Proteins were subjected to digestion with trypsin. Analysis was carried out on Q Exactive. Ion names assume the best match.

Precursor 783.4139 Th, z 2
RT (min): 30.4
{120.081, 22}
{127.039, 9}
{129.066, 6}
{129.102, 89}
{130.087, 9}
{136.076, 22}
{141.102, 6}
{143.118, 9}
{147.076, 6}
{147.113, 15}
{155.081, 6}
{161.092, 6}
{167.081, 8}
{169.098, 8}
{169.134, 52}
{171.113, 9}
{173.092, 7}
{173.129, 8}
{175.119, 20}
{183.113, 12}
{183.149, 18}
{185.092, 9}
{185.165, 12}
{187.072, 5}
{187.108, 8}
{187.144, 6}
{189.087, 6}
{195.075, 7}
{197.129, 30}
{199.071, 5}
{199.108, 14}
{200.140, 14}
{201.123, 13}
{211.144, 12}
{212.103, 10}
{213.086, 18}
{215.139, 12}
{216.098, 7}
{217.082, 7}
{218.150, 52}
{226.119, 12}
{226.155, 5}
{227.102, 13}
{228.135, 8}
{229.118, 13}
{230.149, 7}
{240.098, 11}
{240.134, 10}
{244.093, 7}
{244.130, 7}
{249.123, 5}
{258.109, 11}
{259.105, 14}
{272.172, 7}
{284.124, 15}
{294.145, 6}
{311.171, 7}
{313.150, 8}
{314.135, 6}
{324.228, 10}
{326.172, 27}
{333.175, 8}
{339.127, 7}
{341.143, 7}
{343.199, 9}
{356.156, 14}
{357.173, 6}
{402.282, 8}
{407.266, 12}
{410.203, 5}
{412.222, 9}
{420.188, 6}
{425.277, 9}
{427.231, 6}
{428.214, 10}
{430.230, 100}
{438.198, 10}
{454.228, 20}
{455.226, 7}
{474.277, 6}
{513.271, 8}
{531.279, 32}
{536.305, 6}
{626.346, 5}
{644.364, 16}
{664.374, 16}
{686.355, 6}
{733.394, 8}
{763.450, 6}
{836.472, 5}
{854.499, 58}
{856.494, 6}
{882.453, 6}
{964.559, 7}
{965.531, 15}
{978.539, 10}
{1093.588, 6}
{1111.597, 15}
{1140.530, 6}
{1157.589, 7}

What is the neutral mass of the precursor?
1564.813 Da, which is the difference m/z − 1.00728 multiplied by 2.

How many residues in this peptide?
15 residues.

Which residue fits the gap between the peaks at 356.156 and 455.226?
The peaks are 99.070 apart, matching valine (V) with residue mass 99.068.

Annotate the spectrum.
129.102,y1-H2O
130.087,y1-NH3
147.113,y1
200.140,y2-H2O
201.123,y2-NH3
218.150,y2
259.105,b3
284.124,PDA internal
311.171,NPV internal
314.135,TPD internal
324.228,PIL internal
326.172,PVE internal
333.175,y3
339.127,b4-NH3
356.156,b4
412.222,y4-H2O
425.277,PILT internal
427.231,a5
430.230,y4
438.198,b5-NH3
454.228,PVEQ internal
455.226,b5
513.271,y5-H2O
531.279,y5
626.346,y6-H2O
644.364,y6
854.499,y8
965.531,y9-NH3
1093.588,y10-H2O
1111.597,y10

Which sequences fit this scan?
GSNPVEQPILTPDAK
Estimated probability: 99%

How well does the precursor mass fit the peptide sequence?
The calculated value is m/z 783.4121, and the resulting error is +2.3 ppm.

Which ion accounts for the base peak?
m/z 430.230 is due to y4, that is, the last 4 residues (PDAK), charge 1+.